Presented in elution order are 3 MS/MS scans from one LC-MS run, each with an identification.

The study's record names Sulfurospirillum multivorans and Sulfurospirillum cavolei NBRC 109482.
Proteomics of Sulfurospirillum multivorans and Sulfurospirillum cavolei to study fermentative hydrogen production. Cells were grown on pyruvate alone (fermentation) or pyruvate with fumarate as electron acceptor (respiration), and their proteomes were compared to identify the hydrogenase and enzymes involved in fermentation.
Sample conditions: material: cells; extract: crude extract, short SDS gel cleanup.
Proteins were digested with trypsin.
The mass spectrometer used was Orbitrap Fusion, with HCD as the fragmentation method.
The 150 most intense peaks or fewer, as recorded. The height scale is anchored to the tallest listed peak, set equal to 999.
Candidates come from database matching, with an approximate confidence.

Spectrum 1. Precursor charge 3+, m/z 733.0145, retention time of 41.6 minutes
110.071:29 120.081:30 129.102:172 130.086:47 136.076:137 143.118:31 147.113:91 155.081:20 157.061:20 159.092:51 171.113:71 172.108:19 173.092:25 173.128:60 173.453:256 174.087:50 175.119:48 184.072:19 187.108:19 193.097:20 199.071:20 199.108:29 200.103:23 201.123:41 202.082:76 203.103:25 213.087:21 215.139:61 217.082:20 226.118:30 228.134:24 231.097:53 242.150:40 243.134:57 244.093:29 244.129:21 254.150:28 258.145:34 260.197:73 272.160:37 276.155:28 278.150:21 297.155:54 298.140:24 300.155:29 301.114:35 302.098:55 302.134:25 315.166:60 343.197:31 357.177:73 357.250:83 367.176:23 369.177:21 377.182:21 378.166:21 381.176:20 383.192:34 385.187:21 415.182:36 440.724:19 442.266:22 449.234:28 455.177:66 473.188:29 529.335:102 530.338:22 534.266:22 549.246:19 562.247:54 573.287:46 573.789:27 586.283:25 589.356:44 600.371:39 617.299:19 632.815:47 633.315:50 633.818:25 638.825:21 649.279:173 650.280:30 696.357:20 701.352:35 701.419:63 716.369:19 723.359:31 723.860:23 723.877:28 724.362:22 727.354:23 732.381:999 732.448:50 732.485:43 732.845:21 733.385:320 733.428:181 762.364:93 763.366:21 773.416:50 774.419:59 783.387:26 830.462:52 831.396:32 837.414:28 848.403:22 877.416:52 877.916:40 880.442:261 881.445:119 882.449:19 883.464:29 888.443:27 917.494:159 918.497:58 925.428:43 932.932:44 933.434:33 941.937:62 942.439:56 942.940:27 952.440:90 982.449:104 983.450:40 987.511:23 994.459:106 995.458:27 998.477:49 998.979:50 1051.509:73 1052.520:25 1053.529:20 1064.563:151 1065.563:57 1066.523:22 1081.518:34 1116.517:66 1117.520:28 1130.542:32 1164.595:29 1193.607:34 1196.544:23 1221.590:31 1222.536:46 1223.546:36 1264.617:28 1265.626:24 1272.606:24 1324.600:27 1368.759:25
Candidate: NSIESVDKGADVGYLSGNDEK - 99%
Mods: none; Calculated monoisotopic mass: 2196.0182 Da; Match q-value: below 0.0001; Observed mass: 2196.022 Da
Fragment assignments: 649.28 [y6+]; 129.10 [y1-H2O+]; 136.08 [immonium Y]; 982.45 [y9+]; 762.36 [y7+]; 147.11 [y1+]; 952.44 [b19-H2O++]; 202.08 [b2+]; 1116.52 [b11+]; 941.94 [y18++]; 315.17 [b3+]; 942.44 [y18++ isotope]; 562.25 [y5+]; 297.16 [b3-H2O+]; 877.42 [y17++]; 998.98 [y19++ isotope]; 174.09 [a2+]; 998.48 [y19++]; 130.09 [y1-NH3+]; 932.93 [y18-H2O++]; 925.43 [y8+]; 877.92 [y17++ isotope]; 983.45 [y9+ isotope]; 1081.52 [y10+]; 258.15 [y2-H2O+]; 933.43 [y18-H2O++ isotope]; 343.20 [internal VDK]; 650.28 [y6+ isotope]; 244.09 [internal GAD]; 276.16 [y2+]; 1117.52 [b11+ isotope]; 942.94 [y18++ 2nd isotope]; 1324.60 [y13+]; 302.13 [internal SVD]; 298.14 [b3-NH3+]; 1272.61 [b13+]; 1196.54 [y11+]; 763.37 [y7+ isotope]; 184.07 [b2-H2O+]
Likely co-fragmented peptide: LEGGIYDVEAQNR (2+, m/z 732.36): 175.12 [y1+]; 243.13 [b2+]; 300.16 [b3+]; 357.18 [b4+]; 617.30 [y5+]; 716.37 [y6+]; 831.40 [y7+]; 994.46 [y8+]; 1221.59 [y11+]

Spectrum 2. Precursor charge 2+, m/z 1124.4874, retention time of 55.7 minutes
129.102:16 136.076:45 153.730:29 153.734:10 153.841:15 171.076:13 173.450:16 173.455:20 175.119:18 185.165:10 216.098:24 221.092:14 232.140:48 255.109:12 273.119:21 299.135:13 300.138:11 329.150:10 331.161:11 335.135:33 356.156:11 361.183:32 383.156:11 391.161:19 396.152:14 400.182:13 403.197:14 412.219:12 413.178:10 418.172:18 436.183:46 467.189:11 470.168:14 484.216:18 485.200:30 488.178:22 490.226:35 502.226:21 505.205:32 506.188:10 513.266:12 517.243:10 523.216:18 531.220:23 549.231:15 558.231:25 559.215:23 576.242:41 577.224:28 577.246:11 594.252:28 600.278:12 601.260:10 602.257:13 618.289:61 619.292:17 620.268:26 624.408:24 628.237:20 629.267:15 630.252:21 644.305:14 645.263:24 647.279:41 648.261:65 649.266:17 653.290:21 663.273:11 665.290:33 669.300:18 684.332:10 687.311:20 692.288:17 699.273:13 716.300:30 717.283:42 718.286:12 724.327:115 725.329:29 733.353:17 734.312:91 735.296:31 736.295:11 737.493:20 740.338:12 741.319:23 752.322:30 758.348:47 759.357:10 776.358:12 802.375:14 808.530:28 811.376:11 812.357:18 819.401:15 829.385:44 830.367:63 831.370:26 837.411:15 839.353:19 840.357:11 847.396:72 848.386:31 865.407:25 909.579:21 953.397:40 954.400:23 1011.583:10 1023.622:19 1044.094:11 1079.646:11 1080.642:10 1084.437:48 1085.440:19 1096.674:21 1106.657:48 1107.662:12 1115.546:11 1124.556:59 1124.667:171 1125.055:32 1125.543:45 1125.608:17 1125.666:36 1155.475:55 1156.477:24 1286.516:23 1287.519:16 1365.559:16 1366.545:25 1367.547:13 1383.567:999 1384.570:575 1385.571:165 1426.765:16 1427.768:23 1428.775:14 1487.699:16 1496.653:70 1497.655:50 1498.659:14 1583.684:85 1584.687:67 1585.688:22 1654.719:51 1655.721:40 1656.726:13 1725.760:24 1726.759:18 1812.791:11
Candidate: YGNTSAASIPMAMNDAYEEGR - 99%
Mods: none; Calculated monoisotopic mass: 2246.9572 Da; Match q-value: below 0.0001; Protein: Beta-ketoacyl-[acyl-carrier-protein] synthase III (fabH, A0AA86DYF7); Observed mass: 2246.960 Da
Fragment assignments: 1383.57 [y12+]; 1384.57 [y12+ isotope]; 1385.57 [y12+ 2nd isotope]; 724.33 [y6+]; 734.31 [b8-H2O+]; 1583.68 [y14+]; 847.40 [b9-H2O+]; 1496.65 [y13+]; 1584.69 [y14+ isotope]; 648.26 [b7-NH3+]; 1155.48 [y10+]; 1654.72 [y15+]; 1497.66 [y13+ isotope]; 1084.44 [y9+]; 232.14 [y2+]; 436.18 [b4+]; 136.08 [immonium Y]; 647.28 [b7-H2O+]; 576.24 [b6-H2O+]; 1655.72 [y15+ isotope]; 953.40 [y8+]; 490.23 [y4+]; 665.29 [b7+]; 335.14 [b3+]; 505.21 [b5-H2O+]; 361.18 [y3+]; 735.30 [b8-NH3+]; 848.39 [b9-NH3+]; 752.32 [b8+]; 725.33 [y6+ isotope]; 577.22 [b6-NH3+]; 594.25 [b6+]; 1366.55 [y12-NH3+]; 865.41 [b9+]; 216.10 [internal NT]; 1725.76 [y16+]; 1156.48 [y10+ isotope]; 954.40 [y8+ isotope]; 1286.52 [y11+]; 1585.69 [y14+ 2nd isotope]; 653.29 [y5+]; 273.12 [internal GNT]; 1085.44 [y9+ isotope]; 839.35 [y7+]; 1726.76 [y16+ isotope]; 418.17 [b4-H2O+]; 523.22 [b5+]; 175.12 [y1+]; 692.29 [y12++]; 649.27 [b7-NH3+ isotope]; 1365.56 [y12-H2O+]; 1287.52 [y11+ isotope]; 837.41 [a9+]; 1498.66 [y13+ 2nd isotope]; 221.09 [b2+]; 1367.55 [y12-NH3+ isotope]; 1656.73 [y15+ 2nd isotope]; 255.11 [internal GNT-H2O]; 331.16 [internal TSAA]; 736.30 [b8-NH3+ isotope]; 1812.79 [y17+]; 840.36 [y7+ isotope]; 300.14 [internal PMA]; 577.25 [b6-H2O+ isotope]; 506.19 [b5-NH3+]

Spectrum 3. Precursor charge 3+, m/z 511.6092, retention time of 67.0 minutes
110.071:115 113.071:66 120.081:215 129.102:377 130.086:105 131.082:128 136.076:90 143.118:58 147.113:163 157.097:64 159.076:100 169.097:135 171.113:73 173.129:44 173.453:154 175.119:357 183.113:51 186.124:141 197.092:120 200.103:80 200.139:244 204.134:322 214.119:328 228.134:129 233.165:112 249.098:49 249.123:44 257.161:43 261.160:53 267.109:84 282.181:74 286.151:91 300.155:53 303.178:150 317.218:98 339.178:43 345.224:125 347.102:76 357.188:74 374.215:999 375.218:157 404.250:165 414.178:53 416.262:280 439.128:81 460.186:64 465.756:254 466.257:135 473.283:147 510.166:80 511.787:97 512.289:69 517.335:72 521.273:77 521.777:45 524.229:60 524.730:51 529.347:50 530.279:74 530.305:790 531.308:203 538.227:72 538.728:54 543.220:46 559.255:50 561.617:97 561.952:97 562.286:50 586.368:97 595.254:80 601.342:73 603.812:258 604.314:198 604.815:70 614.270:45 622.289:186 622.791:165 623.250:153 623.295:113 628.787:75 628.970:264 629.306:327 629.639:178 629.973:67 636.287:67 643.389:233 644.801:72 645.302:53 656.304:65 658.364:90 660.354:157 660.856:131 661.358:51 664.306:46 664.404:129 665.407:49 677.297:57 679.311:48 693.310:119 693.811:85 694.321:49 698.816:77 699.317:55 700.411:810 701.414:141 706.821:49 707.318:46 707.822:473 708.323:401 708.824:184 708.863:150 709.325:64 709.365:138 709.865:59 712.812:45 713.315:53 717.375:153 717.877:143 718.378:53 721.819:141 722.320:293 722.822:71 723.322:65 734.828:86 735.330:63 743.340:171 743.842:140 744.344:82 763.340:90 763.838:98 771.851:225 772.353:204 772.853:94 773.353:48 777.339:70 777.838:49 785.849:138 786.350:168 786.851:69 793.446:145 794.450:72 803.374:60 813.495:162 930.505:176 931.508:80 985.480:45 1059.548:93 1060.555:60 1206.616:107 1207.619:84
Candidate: VNIFEHEFLSLGK - 99%
Mods: none; Calculated monoisotopic mass: 1531.8035 Da; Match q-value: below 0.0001; Protein: Chemotaxis protein methyltransferase CheR (SMUL_1051, A0AA86AM57); Observed mass: 1531.806 Da
Fragment assignments: 129.10 [y1-H2O+]; 214.12 [b2+]; 204.13 [y2+]; 603.81 [y10++]; 465.76 [y8++]; 120.08 [immonium F]; 604.31 [y10++ isotope]; 930.51 [y8+]; 404.25 [y4+]; 147.11 [y1+]; 660.35 [y11++]; 717.38 [y12++]; 708.86 [y12-NH3++]; 793.45 [y7+]; 717.88 [y12++ isotope]; 186.12 [a2+]; 709.37 [y12-NH3++ isotope]; 466.26 [y8++ isotope]; 660.86 [y11++ isotope]; 664.40 [y6+]; 197.09 [b2-NH3+]; 110.07 [immonium H]; 1206.62 [y10+]; 130.09 [y1-NH3+]; 317.22 [y3+]; 1059.55 [y9+]; 1207.62 [y10+ isotope]; 931.51 [y8+ isotope]; 521.27 [y9-H2O++]; 530.28 [y9++]; 517.34 [y5+]; 794.45 [y7+ isotope]; 604.82 [y10++ 2nd isotope]; 1060.56 [y9+ isotope]; 709.87 [y12-NH3++ 2nd isotope]; 414.18 [internal FEH]; 718.38 [y12++ 2nd isotope]; 661.36 [y11++ 2nd isotope]; 665.41 [y6+ isotope]; 543.22 [internal FEHE]; 521.78 [y9-H2O++ isotope]
Likely co-fragmented peptide: YC(cam)DALVIGGGLAGLR (3+, m/z 512.27): 175.12 [y1+]; 345.22 [y3+]; 416.26 [y4+]; 439.13 [b3+]; 510.17 [b4+]; 529.35 [y5+]; 586.37 [y6+]; 623.25 [b5+]; 643.39 [y7+]; 700.41 [y8+]; 722.32 [b6+]; 813.50 [y9+]